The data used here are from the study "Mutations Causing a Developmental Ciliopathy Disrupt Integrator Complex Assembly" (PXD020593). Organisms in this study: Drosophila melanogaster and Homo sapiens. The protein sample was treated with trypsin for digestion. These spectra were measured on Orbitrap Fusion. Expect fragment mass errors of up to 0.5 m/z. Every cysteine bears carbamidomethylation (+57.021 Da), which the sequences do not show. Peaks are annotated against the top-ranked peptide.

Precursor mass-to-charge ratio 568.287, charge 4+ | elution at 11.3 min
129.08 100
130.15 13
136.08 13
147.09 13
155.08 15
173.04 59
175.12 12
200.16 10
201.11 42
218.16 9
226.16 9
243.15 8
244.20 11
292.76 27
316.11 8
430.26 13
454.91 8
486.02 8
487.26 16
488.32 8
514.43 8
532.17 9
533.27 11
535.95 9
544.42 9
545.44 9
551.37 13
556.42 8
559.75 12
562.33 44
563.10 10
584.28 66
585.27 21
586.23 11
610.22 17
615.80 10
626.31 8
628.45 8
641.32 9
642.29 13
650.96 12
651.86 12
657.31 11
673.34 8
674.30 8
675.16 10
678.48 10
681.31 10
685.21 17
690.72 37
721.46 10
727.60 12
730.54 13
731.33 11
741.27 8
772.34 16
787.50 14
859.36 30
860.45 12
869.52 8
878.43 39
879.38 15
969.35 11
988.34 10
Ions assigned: 173.04 (a2), 175.12 (y1), 201.11 (b2), 244.20 (y4++), 292.76 (y5++), 316.11 (b3), 430.26 (y8++), 487.26 (y4), 551.37 (y10++), 584.28 (y5), 615.80 (y11++), 642.29 (b12++ or y12-H2O++), 690.72 (y19+++), 772.34 (y7), 859.36 (y8), 860.45 (y8 M+1), 878.43 (y16++), 969.35 (b9), 988.34 (y9)
Matches:
- AEDAKPQTQAELESSTPPSKR | 99%
Formula: C94H156N28O37 | Monoisotopic mass: 2269.1186 Da | Backbone bonds with an ion: 12 of 20 | Protein's organism: Drosophila melanogaster | Measured neutral mass: 2269.119 Da | Residues whose order the peaks leave open: A1-E2, A4-K5, P6-Q9, S15-T16, P18-K20